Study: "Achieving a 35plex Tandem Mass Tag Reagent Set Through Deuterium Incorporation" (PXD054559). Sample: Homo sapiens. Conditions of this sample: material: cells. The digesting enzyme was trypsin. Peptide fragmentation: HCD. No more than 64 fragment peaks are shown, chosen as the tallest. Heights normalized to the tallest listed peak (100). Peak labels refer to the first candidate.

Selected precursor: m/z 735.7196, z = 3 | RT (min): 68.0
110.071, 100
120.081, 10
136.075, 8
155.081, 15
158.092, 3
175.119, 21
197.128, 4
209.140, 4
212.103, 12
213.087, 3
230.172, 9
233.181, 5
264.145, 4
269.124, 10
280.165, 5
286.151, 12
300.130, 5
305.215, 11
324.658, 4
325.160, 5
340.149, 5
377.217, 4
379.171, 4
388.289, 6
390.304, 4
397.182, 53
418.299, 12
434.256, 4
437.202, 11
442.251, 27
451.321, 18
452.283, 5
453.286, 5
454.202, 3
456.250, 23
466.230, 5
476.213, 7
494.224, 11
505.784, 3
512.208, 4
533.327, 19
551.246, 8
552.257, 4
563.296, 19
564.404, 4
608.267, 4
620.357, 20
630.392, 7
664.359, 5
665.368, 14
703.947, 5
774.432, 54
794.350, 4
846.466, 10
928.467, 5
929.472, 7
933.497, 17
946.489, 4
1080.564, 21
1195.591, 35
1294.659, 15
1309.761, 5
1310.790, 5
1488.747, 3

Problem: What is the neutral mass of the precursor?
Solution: It comes to 2204.137 Da, via (m/z − 1.00728) × 3.

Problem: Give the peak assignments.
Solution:
110.071  imm(H)
120.081  imm(F)
155.081  internal PG
158.092  y1-NH3
175.119  y1
305.215  cleaved tag
379.171  internal SPGH
390.304  a1
418.299  b1
456.250  b6++
505.784  b7++
533.327  b2
563.296  b8++
620.357  b3
630.392  y6
774.432  b5
846.466  y8
933.497  y9
1080.564  y10
1195.591  y11
1294.659  y12
1488.747  y14

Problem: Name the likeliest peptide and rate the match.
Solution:
#1 [TMTpro]-IDSPGHVDFSSEVTAALR 99%

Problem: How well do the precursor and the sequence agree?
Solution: Calculation gives m/z 735.7205, hence an error of -1.3 ppm.

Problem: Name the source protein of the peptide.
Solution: Elongation factor 2 (EEF2, P13639), residues 103 to 120.

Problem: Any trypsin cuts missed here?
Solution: Zero missed sites.

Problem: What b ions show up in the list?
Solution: b1, b2, b3, b5, b6, b7 and b8.